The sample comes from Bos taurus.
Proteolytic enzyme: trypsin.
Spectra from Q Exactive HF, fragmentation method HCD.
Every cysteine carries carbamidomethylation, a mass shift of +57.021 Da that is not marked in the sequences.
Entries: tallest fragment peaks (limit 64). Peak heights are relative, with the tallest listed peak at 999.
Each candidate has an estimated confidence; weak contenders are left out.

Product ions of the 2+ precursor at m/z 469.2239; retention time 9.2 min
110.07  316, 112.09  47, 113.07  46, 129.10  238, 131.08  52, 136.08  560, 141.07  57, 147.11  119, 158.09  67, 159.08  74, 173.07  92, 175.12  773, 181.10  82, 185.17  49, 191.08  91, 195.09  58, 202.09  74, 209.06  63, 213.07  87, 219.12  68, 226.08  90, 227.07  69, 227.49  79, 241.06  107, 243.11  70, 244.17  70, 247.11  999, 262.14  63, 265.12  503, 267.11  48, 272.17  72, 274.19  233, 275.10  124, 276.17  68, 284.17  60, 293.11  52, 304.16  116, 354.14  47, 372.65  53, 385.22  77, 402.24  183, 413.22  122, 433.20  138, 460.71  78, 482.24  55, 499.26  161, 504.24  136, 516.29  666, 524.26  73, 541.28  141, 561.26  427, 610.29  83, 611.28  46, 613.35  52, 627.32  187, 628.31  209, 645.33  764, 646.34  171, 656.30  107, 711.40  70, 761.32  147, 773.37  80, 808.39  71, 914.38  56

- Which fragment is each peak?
  175.12 -> y1+; 645.33 -> y5+; 516.29 -> y4+; 136.08 -> Y immonium; 265.12 -> a2+; 274.19 -> y2+; 628.31 -> y5-NH3+; 627.32 -> y5-H2O+; 402.24 -> y3+; 499.26 -> y4-NH3+; 275.10 -> b2-H2O+; 460.71 -> p-NH3++; 385.22 -> y3-NH3+; 808.39 -> y6+; 243.11 -> int(NQ); 158.09 -> y1-NH3+; 293.11 -> b2+; 112.09 -> R-NH3 immonium

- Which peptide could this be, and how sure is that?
  EYENQVR (confidence 99%)

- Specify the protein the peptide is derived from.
  SPINK5 protein (SPINK5, A6QQG1), residues 164 to 170.

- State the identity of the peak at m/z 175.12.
  m/z 175.12 = y1+; the last residue (R), charge 1+.